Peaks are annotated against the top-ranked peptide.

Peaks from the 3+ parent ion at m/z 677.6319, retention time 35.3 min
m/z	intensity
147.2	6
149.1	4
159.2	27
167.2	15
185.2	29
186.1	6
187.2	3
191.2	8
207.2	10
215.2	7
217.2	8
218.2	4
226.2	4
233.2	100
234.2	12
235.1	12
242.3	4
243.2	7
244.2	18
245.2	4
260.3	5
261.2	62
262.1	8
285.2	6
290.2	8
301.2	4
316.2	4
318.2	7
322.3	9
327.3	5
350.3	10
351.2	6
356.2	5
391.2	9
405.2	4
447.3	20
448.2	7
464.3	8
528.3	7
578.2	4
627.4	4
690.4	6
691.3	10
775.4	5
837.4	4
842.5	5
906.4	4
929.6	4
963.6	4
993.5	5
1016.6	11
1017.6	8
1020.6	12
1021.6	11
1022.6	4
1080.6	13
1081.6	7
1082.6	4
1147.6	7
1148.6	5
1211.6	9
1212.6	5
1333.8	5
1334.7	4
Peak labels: 147.2 is y1+ | 159.2 is W immonium | 226.2 is y2-H2O+ | 233.2 is a2+ | 243.2 is b2-H2O+ | 244.2 is y2+ | 261.2 is b2+ | 356.2 is b3-H2O+ | 391.2 is y3+ | 528.3 is y4+ | 690.4 is y11-H2O++ | 691.3 is y5+ | 906.4 is y7+ | 993.5 is y8+ | 1020.6 is b8-H2O+ | 1080.6 is y9+ | 1081.6 is y9+ iso1 | 1211.6 is y10+
Match: EMLPYWMSSSQYHM(ox)PK
Certainty: confident
Modifications: oxidation on M14; Calculated mass: 2029.8736 Da; Bonds covered: 10 of 15; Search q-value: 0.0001; Residues the ladder does not order: E1-M2, L3-W6, S10-Q11

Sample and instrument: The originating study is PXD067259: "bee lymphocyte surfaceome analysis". Organism: Apis mellifera. Experimental condition: material: hemocytes; extract: cell-surface tryptic shaving peptides. Cleavage enzyme: trypsin. Instrument used: Orbitrap Exploris 240. Fragmentation used: HCD. Expect fragment mass errors of up to 0.5 m/z.